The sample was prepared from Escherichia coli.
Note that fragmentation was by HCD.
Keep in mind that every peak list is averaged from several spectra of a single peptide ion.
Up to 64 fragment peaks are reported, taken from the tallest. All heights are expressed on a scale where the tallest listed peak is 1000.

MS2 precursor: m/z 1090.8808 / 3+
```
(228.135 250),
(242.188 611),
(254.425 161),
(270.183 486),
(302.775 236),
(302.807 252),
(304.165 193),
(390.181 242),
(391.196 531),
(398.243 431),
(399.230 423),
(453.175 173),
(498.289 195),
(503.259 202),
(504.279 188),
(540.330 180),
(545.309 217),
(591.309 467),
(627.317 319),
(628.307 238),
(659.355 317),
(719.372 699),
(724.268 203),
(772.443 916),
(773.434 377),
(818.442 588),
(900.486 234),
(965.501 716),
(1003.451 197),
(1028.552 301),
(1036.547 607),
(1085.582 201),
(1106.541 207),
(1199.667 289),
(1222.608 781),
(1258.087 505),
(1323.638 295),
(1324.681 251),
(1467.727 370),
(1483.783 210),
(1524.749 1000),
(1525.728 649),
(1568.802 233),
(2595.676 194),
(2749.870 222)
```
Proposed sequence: [Carboxymethyl]-LVQFNIQQGIDGLYVGGSTGEAFVQSLSER
ID confidence: very high
Other contenders: none in contention
Chemical formula: C144H224N38O49 | Calculated monoisotopic mass: 3269.6204 Da | Share of listed intensity explained: 54% | Bonds covered: 15 of 29 | Protein: N-acetylneuraminate lyase (nanA, P0A6L4) | Taxon: Escherichia coli
Ions assigned:
m/z 304.165: y2
m/z 391.196: y3
m/z 504.279: y4
m/z 591.309: y5
m/z 719.372: y6
m/z 818.442: y7
m/z 965.501: y8
m/z 1036.547: y9
m/z 1222.608: y11
m/z 1323.638: y12
m/z 1467.727: y14
m/z 1524.749: y15
m/z 399.230: b3
m/z 773.434: b6
m/z 1199.667: b10
m/z 228.135: int. VQ
m/z 390.181: int. QFN
m/z 503.259: int. QFNI
m/z 1525.728: y15 iso1